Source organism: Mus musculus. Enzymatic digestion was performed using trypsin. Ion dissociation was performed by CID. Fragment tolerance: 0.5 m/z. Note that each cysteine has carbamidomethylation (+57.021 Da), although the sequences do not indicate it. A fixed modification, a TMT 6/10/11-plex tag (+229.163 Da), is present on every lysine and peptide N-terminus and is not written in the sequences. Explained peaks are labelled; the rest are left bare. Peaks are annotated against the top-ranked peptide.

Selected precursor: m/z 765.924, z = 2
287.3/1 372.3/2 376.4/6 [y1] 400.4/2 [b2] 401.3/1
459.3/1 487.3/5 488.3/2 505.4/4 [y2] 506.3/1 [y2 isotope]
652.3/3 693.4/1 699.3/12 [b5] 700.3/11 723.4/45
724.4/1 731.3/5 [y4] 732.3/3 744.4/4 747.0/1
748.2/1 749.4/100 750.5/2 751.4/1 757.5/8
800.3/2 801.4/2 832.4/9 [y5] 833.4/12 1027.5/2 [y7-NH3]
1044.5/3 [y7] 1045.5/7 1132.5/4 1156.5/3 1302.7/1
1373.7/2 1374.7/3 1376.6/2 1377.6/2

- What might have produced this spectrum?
  - GLSPDTPEEK: near certain, 99%

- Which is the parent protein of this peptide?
  Heterogeneous nuclear ribonucleoprotein D0 (Hnrnpd, Q60668), residues 188 to 197.

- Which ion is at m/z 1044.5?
  m/z 1044.5 = y7; the last 7 residues (PDTPEEK), charge 1+.